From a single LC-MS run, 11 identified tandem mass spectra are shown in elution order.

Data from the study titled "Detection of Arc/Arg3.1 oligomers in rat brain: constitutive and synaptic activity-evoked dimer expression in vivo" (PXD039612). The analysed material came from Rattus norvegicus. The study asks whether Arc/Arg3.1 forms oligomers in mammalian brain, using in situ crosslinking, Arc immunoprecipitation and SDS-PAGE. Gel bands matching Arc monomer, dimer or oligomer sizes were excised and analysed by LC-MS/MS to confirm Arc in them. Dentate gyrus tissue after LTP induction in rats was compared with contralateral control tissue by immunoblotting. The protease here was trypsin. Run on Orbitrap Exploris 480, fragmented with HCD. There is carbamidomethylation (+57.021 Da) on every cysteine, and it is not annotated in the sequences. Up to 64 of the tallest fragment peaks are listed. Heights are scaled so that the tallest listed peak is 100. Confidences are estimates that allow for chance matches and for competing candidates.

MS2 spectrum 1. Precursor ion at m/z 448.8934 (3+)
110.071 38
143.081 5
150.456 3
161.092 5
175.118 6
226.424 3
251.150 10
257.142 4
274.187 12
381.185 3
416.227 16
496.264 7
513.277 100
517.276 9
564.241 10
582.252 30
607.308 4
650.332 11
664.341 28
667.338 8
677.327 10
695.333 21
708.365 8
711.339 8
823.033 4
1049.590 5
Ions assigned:
y(1): 175.118
y(4): 416.227
y(5): 513.277
y(5)++: 257.142
y(6): 650.332
y(9)++: 496.264
b(5): 582.252
b(6): 695.333
b(5)-H2O: 564.241
b(6)-H2O: 677.327
a(6): 667.338
int. LH: 251.150
imm H: 110.071
Matches:
#1 HSELDLHPSGPR: 99%
Bonds covered: 6 of 11
Protein: Syntaphilin (Snph, B5DF41)
Protein positions: 346-357
Protein's organism: Rattus norvegicus
Measured neutral mass: 1343.658 Da

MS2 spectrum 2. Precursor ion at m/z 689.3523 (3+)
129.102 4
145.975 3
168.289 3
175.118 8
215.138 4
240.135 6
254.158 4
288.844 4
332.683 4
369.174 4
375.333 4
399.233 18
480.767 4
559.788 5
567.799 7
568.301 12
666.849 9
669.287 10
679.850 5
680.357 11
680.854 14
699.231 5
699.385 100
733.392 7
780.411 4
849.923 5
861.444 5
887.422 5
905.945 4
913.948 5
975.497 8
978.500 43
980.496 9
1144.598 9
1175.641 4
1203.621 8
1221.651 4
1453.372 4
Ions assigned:
y(1): 175.118
y(6): 733.392
y(7): 861.444
y(8)++: 480.767
y(10): 1144.598
y(12)++: 699.385
y(16)++: 913.948
b(2): 240.135
b(3): 369.174
b(6): 669.287
y(2)-H2O: 254.158
Matches:
#1 (pyro)-QKENADPRPSVQFSNLPR: 90%
Bonds covered: 8 of 17
Protein: DNA damage inducible 1 homolog 2 (Ddi2, A0A8I5Y0Y2)
Protein positions: 76-93
Protein's organism: Rattus norvegicus
Measured neutral mass: 2065.035 Da

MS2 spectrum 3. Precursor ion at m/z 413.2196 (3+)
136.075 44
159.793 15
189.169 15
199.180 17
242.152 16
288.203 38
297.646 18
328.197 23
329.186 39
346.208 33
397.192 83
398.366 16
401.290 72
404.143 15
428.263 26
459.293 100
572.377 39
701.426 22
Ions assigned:
y(3): 346.208
y(4): 459.293
y(5): 572.377
y(6): 701.426
y(3)-H2O: 328.197
y(3)-NH3: 329.186
int. LQ: 242.152
imm Y: 136.075
Matches:
#1 SSAYQELLQAK: 90%
Bonds covered: 4 of 10
Protein: Regulator of G-protein signaling 7 (Rgs7, P49803)
Protein positions: 441-451
Protein's organism: Rattus norvegicus
Measured neutral mass: 1236.637 Da

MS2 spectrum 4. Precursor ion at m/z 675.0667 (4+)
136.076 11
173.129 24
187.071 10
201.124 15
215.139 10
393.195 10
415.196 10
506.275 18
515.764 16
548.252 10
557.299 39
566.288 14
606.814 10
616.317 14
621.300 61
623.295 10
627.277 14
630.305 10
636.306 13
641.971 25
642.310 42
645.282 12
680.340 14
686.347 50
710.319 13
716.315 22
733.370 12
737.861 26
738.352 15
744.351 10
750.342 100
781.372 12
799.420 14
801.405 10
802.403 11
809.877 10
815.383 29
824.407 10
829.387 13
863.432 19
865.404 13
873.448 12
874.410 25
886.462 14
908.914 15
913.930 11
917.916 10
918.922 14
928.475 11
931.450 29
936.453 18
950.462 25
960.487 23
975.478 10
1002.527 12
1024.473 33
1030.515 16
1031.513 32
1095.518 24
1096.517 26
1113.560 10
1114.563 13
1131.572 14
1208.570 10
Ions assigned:
y(3): 393.195
y(4): 506.275
y(5): 621.300
y(6): 750.342
y(7): 863.432
y(8): 950.462
b(5): 616.317
b(7): 802.403
b(8): 931.450
b(9): 1030.515
b(9)++: 515.764
b(10): 1131.572
b(10)++: 566.288
b(12)++: 680.340
b(13)++: 737.861
b(14)++: 781.372
b(15)++: 809.877
b(16)++: 874.410
b(17)++: 917.916
b(20)++: 1096.517
y(6)-CH4SO: 686.347
y(8)-CH4SO: 886.462
b(10)-H2O: 1113.560
b(11)-H2O++: 606.814
b(16)-H2O++: 865.404
b(17)-H2O++: 908.914
a(9): 1002.527
int. VT-CO: 173.129
int. GE: 187.071
int. VT: 201.124
b(10)-H2O M+1: 1114.563
Matches:
#1 KREDSVSEVTVEDSGESLEDLM(ox)AR: 99%
Bonds covered: 15 of 23
Measured neutral mass: 2696.238 Da

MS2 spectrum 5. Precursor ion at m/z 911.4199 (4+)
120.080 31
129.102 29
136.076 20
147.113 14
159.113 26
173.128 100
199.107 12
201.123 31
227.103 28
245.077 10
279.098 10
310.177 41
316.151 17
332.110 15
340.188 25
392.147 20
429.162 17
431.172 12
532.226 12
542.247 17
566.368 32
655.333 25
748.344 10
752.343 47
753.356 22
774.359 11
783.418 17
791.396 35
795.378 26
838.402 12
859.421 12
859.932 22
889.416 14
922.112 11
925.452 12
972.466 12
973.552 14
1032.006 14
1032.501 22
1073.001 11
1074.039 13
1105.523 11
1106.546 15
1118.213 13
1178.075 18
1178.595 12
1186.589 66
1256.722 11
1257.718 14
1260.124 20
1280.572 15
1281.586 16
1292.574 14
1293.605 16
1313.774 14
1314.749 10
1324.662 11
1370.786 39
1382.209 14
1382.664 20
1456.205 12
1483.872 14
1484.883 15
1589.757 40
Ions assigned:
y(1): 147.113
y(2): 310.177
y(6): 752.343
y(7): 889.416
y(11): 1292.574
y(14): 1589.757
y(14)++: 795.378
y(15)++: 859.421
y(21)++: 1186.589
y(21)+++: 791.396
y(22)++: 1260.124
y(23)++: 1324.662
b(2): 201.123
b(3): 316.151
b(4): 431.172
b(5): 532.226
y(1)-H2O: 129.102
y(21)-NH3++: 1178.075
a(2): 173.128
int. PT: 199.107
int. PE: 227.103
int. DE: 245.077
int. DY: 279.098
int. DDT: 332.110
int. FDE: 392.147
int. PESD: 429.162
int. PESDI: 542.247
int. PESDIL: 655.333
imm F: 120.080
imm Y: 136.076
Matches:
#1 SIDDTSNFDEFPESDILKPTVTTSNHPETDYK: 90%
Bonds covered: 14 of 31
Protein: non-specific serine/threonine protein kinase (Stk38, A0A8I6GKQ3)
Protein positions: 537-568
Protein's organism: Rattus norvegicus
Measured neutral mass: 3641.650 Da

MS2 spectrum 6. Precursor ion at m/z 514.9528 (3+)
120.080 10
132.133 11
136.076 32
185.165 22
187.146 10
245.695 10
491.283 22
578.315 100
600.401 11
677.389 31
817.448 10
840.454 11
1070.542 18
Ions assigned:
y(5): 491.283
y(6): 578.315
y(7): 677.389
y(8): 840.454
y(10): 1070.542
a(2): 185.165
imm F: 120.080
imm Y: 136.076
Matches:
#1 VIFITEYVSSGSLK: 90%
Bonds covered: 5 of 13
Protein: Nuclear receptor binding protein 2 (Nrbp2, D3ZA69)
Protein positions: 117-130
Protein's organism: Rattus norvegicus
Measured neutral mass: 1541.837 Da

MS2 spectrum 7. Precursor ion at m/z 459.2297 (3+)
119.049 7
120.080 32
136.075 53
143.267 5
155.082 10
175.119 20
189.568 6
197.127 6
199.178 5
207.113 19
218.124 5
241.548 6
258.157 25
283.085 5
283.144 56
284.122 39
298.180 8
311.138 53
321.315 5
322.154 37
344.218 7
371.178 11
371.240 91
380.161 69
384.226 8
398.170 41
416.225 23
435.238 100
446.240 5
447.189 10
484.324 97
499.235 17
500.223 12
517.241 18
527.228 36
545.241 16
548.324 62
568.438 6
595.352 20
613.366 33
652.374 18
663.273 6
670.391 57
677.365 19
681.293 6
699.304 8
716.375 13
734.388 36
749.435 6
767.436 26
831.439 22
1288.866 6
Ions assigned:
y(1): 175.119
y(2): 322.154
y(3): 435.238
y(3)++: 218.124
y(4): 548.324
y(5): 677.365
y(6): 734.388
y(7): 831.439
y(7)++: 416.225
b(2): 311.138
b(3): 398.170
b(4): 545.241
b(6): 699.304
y(2)-CH4SO: 258.157
y(3)-CH4SO: 371.240
y(4)-CH4SO: 484.324
y(5)-CH4SO: 613.366
y(6)-CH4SO: 670.391
y(6)-H2O: 716.375
y(7)-CH4SO: 767.436
y(7)-CH4SO++: 384.226
b(3)-H2O: 380.161
b(4)-H2O: 527.228
b(6)-H2O: 681.293
a(2): 283.144
a(4): 517.241
int. PG: 155.082
int. PGE: 284.122
imm F: 120.080
imm Y: 136.075
Matches:
#1 YFSFPGELLM(ox)R: 99%
Bonds covered: 9 of 10
Measured neutral mass: 1374.667 Da

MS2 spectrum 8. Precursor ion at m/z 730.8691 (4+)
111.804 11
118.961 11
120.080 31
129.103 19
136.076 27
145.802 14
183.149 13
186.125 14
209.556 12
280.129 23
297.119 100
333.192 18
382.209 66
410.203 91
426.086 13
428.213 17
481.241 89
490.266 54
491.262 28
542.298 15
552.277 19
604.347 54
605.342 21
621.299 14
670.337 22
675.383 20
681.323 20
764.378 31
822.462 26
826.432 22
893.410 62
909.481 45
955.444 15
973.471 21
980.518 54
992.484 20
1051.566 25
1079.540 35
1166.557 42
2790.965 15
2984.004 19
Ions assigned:
y(6): 604.347
y(7): 764.378
y(8): 893.410
y(9): 992.484
y(10): 1079.540
y(11): 1166.557
b(4): 428.213
b(6): 670.337
b(8): 826.432
b(9): 973.471
y(1)-H2O: 129.103
y(5)-NH3: 490.266
b(4)-H2O: 410.203
b(9)-H2O: 955.444
imm F: 120.080
Matches:
#1 VAEQLEVGM(ox)VGVNEGLISSVECPFGGVK: 90%
Bonds covered: 10 of 27
Protein: Succinate-semialdehyde dehydrogenase, mitochondrial (Aldh5a1, P51650)
Protein positions: 469-496
Protein's organism: Rattus norvegicus
Measured neutral mass: 2919.447 Da

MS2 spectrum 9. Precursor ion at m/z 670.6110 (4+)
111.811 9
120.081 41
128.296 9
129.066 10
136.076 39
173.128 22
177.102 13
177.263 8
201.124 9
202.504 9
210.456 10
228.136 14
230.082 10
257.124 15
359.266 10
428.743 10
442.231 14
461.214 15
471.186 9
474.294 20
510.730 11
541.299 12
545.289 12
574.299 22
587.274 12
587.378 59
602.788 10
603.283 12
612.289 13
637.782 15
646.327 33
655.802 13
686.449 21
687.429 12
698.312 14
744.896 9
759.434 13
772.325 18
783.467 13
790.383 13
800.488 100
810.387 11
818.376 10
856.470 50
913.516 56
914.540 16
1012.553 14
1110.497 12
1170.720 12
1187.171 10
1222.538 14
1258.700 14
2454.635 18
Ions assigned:
y(3): 359.266
y(4): 474.294
y(5): 587.378
y(6): 686.449
y(7): 800.488
y(11): 1170.720
b(2): 129.066
y(7)-NH3: 783.467
b(12)-H2O++: 602.788
b(12)-NH3++: 603.283
b(17)-H2O++: 818.376
int. NVLD: 442.231
Matches:
#1 GASIAHCPNSNLSLSSGLLNVLDVLK: 90%
Bonds covered: 7 of 25
Protein: Guanine deaminase (Gda, Q9WTT6)
Protein positions: 295-320
Protein's organism: Rattus norvegicus
Measured neutral mass: 2678.415 Da

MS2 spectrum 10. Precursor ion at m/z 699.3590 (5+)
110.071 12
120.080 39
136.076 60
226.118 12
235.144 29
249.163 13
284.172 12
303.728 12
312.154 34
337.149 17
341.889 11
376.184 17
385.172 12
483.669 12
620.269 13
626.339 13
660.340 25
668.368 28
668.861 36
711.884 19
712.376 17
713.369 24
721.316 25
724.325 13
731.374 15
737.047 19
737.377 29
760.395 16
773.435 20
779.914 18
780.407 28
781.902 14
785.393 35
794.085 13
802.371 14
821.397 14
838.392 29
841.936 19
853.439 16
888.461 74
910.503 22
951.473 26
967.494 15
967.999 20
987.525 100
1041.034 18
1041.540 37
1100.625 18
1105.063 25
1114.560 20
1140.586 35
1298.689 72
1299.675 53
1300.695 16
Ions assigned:
y(2): 284.172
y(10)++: 626.339
y(13)++: 779.914
y(14)++: 853.439
y(16)++: 967.494
y(17)++: 1041.034
y(19)++: 1105.063
y(19)+++: 737.047
y(20)++: 1140.586
b(8): 838.392
b(9): 951.473
b(10): 1114.560
b(3)-H2O: 337.149
b(6)-H2O: 620.269
b(7)-H2O: 721.316
int. FDL: 376.184
int. PGET: 385.172
imm H: 110.071
imm F: 120.080
imm Y: 136.076
y(19)+++ M+1: 737.377
y(16)++ M+1: 967.999
y(17)++ M+1: 1041.540
Matches:
#1 EPQPGETVIYVAGAFDLFHIGHVDFLQEVHK: 90%
Bonds covered: 11 of 30
Protein: Ethanolamine-phosphate cytidylyltransferase (Pcyt2, O88637)
Protein positions: 226-256
Protein's organism: Rattus norvegicus
Measured neutral mass: 3491.759 Da

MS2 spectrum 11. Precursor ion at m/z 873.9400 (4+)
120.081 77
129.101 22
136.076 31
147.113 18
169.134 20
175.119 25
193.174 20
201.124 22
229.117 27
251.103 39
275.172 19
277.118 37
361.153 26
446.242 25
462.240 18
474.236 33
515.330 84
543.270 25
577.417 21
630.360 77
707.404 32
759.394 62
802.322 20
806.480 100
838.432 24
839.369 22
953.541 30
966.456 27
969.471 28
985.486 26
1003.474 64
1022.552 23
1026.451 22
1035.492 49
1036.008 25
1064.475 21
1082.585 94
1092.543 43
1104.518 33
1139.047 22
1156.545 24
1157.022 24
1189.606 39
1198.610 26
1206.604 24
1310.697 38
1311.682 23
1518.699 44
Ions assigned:
y(1): 175.119
y(5): 515.330
y(6): 630.360
y(7): 759.394
y(9): 1003.474
y(10): 1104.518
y(14): 1518.699
y(18)++: 1035.492
y(20)++: 1156.545
b(7): 707.404
b(8): 806.480
b(9): 953.541
b(10): 1082.585
b(12): 1310.697
int. EV-CO: 201.124
int. EV: 229.117
int. FE: 277.118
imm F: 120.081
Matches:
#1 IPPNATLVFEVELFEFKGEDLTEDEDGGIIR: 90%
Bonds covered: 14 of 30
Protein: Peptidyl-prolyl cis-trans isomerase FKBP4 (Fkbp4, Q9QVC8)
Protein positions: 122-152
Protein's organism: Rattus norvegicus
Measured neutral mass: 3491.731 Da